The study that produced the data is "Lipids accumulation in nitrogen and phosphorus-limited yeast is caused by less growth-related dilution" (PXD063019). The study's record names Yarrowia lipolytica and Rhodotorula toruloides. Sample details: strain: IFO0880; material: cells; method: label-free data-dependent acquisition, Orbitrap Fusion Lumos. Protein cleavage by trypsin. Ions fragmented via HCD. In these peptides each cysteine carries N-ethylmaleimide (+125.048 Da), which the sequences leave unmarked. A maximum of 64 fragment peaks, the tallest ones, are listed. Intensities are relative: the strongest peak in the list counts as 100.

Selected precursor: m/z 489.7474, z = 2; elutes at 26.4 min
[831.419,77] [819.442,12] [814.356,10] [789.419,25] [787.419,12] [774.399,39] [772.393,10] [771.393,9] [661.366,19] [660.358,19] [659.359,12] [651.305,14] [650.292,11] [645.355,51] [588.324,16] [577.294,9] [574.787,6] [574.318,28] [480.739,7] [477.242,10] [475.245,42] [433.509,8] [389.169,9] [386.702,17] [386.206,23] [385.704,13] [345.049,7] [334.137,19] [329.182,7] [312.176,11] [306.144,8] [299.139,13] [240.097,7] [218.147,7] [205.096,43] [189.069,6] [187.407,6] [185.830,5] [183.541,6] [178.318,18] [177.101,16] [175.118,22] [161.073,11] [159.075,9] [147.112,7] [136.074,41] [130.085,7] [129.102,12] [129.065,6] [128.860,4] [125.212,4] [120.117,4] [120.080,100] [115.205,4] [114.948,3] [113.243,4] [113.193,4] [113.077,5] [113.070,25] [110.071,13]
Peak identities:
120.080,Imm-F
129.102,y1-H2O+
130.085,y1-NH3+
147.112,y1+
177.101,a2+
205.096,b2+
218.147,y2+
306.144,a3+
329.182,y3-NH3+
334.137,b3+
475.245,y4+
480.739,prec-H2O++
574.318,y5+
645.355,y6+
774.399,y7+
831.419,y8+
Proposed sequence: FGEAVEQAK (confident, 99%)
PTMs: none; Elemental formula: C43H67N11O15; Theoretical neutral mass: 977.4818 Da; Error: -1.6 ppm; Backbone bonds with an ion: 7 of 8; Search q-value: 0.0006; Observed mass: 977.480 Da; Order not fixed by the main ion series: E6-Q7